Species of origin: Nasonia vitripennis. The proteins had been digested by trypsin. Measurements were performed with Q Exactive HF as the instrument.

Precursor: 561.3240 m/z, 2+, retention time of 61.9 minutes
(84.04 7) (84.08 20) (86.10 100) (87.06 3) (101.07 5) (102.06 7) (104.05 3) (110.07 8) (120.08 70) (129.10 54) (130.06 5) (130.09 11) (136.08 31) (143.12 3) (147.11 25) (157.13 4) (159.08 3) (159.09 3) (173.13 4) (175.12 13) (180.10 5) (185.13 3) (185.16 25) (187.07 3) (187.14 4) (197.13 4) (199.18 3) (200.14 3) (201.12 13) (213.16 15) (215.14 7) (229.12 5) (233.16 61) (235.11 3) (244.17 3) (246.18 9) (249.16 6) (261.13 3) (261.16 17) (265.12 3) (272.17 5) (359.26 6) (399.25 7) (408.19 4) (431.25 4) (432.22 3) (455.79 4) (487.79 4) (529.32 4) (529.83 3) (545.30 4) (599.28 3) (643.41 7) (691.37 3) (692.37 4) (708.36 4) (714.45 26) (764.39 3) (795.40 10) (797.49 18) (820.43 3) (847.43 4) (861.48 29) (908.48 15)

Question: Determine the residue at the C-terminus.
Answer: K, that is, lysine.

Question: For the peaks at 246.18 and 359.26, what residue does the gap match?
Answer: gap=113.08; residue=leucine or isoleucine (L/I); residue mass=113.08

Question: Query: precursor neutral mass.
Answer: It comes to 1120.633 Da, via (m/z − 1.00728) × 2.

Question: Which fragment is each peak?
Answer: {"147.11": "y1 +K", "246.18": "y2 +V", "359.26": "y3 +L", "643.41": "y6 +NGL", "714.45": "y7 +A", "861.48": "y8 +M(ox)", "431.25": "y8^2+", "487.79": "y9^2+ +L", "261.16": "b2 +FL", "408.19": "b3 +M(ox)", "129.10": "y1-H2O", "130.09": "y1-NH3", "797.49": "y8-CH4SO", "399.25": "y8-CH4SO^2+", "455.79": "y9-CH4SO^2+", "233.16": "a2", "185.16": "internal LV-CO", "213.16": "internal LV", "261.13": "internal LM(ox)", "84.08": "immonium K-NH3", "86.10": "immonium L/I", "87.06": "immonium N", "104.05": "immonium M", "120.08": "immonium F"}

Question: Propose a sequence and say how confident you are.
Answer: FLM(ox)ANGLLVK, 0.99

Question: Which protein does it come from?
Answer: Rab GDP dissociation inhibitor (A0A7M7Q2W4), residues 79 to 88 (shared; other genes: 1).

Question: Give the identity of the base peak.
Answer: At m/z 86.10: immonium L/I, corresponding to the immonium ion of leucine or isoleucine.

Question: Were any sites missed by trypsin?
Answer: No, none.